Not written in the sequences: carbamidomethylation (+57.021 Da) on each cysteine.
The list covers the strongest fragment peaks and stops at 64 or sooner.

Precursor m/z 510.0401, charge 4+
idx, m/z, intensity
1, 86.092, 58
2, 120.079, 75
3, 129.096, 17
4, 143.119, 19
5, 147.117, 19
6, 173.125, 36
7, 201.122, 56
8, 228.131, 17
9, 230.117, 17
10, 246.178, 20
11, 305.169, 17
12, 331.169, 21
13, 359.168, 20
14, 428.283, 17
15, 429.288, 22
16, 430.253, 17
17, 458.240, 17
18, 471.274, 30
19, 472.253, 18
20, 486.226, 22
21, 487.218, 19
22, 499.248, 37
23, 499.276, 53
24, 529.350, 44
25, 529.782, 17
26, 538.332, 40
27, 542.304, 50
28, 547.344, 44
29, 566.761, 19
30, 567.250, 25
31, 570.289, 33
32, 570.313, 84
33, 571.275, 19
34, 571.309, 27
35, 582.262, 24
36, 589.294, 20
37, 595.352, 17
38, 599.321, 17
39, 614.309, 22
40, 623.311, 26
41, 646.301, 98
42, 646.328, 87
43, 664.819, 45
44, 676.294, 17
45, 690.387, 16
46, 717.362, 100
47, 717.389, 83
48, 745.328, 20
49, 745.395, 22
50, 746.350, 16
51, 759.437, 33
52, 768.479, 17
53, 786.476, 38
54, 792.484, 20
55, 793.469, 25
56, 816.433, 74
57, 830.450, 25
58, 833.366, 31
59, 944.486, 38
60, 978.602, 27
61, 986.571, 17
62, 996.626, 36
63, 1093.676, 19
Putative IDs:
1) RSSPAAFINPPIGTVTPALK: 0.90
Elemental formula: C93H153N25O26 | Matched intensity: 33% | Backbone bonds with an ion: 8 of 19 | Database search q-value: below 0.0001 | Species: Homo sapiens | Measured neutral mass: 2036.131 Da | Order not fixed by the main ion series: R1-S3, P4-A6, P11-I12, G13-T16, P17-K20
Labelled peaks: 717.36 [b7] | 646.33 [b13-NH3 2+] | 120.08 [imm F] | 542.30 [a6] | 547.34 [y11 2+] | 538.33 [y11-H2O 2+] | 944.49 [b9] | 786.48 [y8] | 996.63 [y10] | 570.29 [b6] | 978.60 [y10-H2O] | 830.45 [b8] | 331.17 [b3] | 1093.68 [y11] | 472.25 [FINP internal] | 595.35 [y12-H2O 2+] | 428.28 [y4]

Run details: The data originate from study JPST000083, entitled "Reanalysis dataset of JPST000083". The material is from Homo sapiens. Conditions of this sample: strain: 414C2 induced pluripotent stem cell line; material: cells. The digesting enzyme was trypsin. Mass spectrometer used: TripleTOF 5600.